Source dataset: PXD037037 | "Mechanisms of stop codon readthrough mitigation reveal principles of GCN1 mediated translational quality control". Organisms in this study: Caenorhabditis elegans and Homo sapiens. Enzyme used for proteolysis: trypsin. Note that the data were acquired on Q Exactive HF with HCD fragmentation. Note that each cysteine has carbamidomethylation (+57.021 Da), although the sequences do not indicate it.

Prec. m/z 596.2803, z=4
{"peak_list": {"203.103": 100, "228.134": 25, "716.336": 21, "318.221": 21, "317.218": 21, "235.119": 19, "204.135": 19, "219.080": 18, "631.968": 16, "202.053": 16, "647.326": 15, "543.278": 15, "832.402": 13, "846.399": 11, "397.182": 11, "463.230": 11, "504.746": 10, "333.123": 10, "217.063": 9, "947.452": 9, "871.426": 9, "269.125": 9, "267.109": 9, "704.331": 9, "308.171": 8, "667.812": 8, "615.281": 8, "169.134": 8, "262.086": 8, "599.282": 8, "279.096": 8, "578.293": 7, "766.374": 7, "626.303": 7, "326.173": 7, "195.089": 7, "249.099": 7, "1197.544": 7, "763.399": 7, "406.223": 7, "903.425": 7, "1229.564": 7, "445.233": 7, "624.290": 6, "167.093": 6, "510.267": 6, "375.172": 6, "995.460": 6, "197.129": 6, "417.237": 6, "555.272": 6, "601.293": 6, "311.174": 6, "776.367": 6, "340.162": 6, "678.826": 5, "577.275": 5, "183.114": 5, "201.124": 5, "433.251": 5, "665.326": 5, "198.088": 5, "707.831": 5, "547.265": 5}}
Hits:
#1 GVAM[Oxidation]NPVEHPHGGGNHQHIGHPS - 98%
Mods: oxidation on M4
Monoisotopic mass: 2381.0832 Da
Precursor error: +3.7 ppm
From protein: Large ribosomal subunit protein uL2 (rpl-8, Q9XVF7)
Location: 201-223
Species: Caenorhabditis elegans
Precursor neutral mass: 2381.092 Da
Specificity: one end was not made by the enzyme
Order taken from the database: G1-A3, P6-H9, G12-Q17, P22-S23
Assigned peaks: 203.103 [y2], 340.162 [y3], 397.182 [y4], 510.267 [y5], 647.326 [y6], 1197.544 [y12], 599.282 [y12++], 667.812 [y13++], 716.336 [y14++], 947.452 [y18++], 631.968 [y18+++], 228.134 [b3], 375.172 [b4], 504.746 [y9-H2O++], 707.831 [y14-NH3++], 995.460 [y19-H2O++], 311.174 [b4-CH4SO], 308.171 [internal HIG], 326.173 [internal PVE], 333.123 [internal AM[Oxidation]N], 445.233 [internal HIGH], 463.230 [internal PVEH]